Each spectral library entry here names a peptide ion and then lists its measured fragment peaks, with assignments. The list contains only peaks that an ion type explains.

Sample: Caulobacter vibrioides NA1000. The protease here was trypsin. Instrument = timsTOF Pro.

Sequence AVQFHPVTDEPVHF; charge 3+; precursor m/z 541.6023
281.165 7 b(3)-H2O+
285.132 18 y(2)-H2O+
303.146 26 y(2)+
342.130 5 int. DEP
499.264 24 y(4)+
520.754 5 y(9)++
580.277 9 y(10)-H2O++
589.278 13 y(10)++
611.295 7 b(11)++
628.299 9 y(5)+
662.818 23 y(11)++
844.377 9 y(7)+
1022.492 11 y(9)-H2O+
1040.507 67 y(9)+
1124.538 5 b(10)+
1434.670 100 y(12)-H2O+
1452.694 56 y(12)+
Certainty: near certain, 99%

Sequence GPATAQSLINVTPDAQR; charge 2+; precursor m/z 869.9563
380.194 2 b(5)-H2O+
509.233 2 b(6)-NH3+
526.257 2 b(6)+
586.291 14 y(5)+
613.303 3 b(7)+
687.341 29 y(6)+
726.379 6 b(8)+
786.417 7 y(7)+
821.456 5 b(9)-H2O+
839.460 6 b(9)+
860.954 4 precursor-H2O++
861.457 5 precursor-NH3++
900.450 5 y(8)+
1013.543 5 y(9)+
1035.548 2 b(11)-NH3+
1052.568 3 b(11)+
1126.614 6 y(10)+
1136.610 4 b(12)-NH3+
1153.606 2 b(12)+
1213.651 2 y(11)+
1341.702 2 y(12)+
1738.908 100 precursor+
Certainty: near certain, 99%